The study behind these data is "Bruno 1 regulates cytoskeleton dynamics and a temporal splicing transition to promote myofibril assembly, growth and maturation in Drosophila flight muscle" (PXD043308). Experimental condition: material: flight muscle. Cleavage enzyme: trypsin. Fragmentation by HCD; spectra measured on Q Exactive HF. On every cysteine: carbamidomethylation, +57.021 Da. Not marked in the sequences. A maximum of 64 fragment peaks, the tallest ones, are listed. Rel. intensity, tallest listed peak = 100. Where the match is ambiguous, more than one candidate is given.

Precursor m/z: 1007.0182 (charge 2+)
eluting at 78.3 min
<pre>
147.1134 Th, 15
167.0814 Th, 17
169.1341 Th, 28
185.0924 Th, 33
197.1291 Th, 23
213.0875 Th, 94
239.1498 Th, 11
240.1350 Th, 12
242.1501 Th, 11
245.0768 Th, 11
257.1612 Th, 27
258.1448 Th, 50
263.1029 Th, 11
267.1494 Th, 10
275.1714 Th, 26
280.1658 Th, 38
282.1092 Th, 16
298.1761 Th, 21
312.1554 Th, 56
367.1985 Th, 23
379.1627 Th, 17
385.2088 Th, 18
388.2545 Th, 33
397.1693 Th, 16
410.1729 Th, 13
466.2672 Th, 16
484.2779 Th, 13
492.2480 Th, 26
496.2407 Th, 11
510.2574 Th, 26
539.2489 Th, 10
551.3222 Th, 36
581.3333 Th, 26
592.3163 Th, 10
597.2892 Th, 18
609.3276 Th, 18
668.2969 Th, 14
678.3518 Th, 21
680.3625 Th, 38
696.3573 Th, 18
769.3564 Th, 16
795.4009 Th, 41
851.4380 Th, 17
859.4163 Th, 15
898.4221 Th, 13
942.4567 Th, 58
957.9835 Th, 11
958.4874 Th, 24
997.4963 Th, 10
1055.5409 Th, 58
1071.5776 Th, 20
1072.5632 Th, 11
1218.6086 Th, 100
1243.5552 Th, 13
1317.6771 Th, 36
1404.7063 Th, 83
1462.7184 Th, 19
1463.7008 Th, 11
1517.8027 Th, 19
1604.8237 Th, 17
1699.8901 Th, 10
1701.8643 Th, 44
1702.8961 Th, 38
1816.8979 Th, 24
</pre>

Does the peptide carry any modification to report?
Negative.

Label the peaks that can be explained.
y1 (147.1134); y2 (275.1714); y3 (388.2545); y4 (551.3222); y5 (680.3625); y6 (795.4009); y7 (942.4567); y8 (1055.5409); y9 (1218.6086); y10 (1317.6771); y11 (1404.7063); y12 (1517.8027); y13 (1604.8237); y14 (1701.8643); y14 2+ (851.4380); y15 (1816.8979); b2 (197.1291); b3 (312.1554); b5 (496.2407); b6 (609.3276); b7 (696.3573); b9 (958.4874); b10 (1071.5776); b13 (1462.7184); y2-H2O (257.1612); y2-NH3 (258.1448); b7-H2O (678.3518); a2 (169.1341); a6 (581.3333); int PS-H2O (167.0814); int PS (185.0924); int PD (213.0875); int LQ (242.1501); int DE (245.0768); int FD (263.1029); int PSL-H2O (280.1658); int PSL (298.1761); int PSLS (385.2088); int PDPS (397.1693); int PSLSV (484.2779); int PDPSL (510.2574); int YLFD (539.2489); int PDPSLS (597.2892)

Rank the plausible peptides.
1. VPDPSLSVYLFDEYLQK (0.99)

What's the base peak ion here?
m/z 1218.6086 is y9: the last 9 residues (YLFDEYLQK), charge 1+.

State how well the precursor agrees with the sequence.
By calculation the m/z is 1007.0144, which means an error of +3.8 ppm.

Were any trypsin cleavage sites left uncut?
Missed sites: 0.

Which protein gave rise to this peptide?
Ferritin light chain (Fer2LCH, Q9VA83), residues 210 to 226.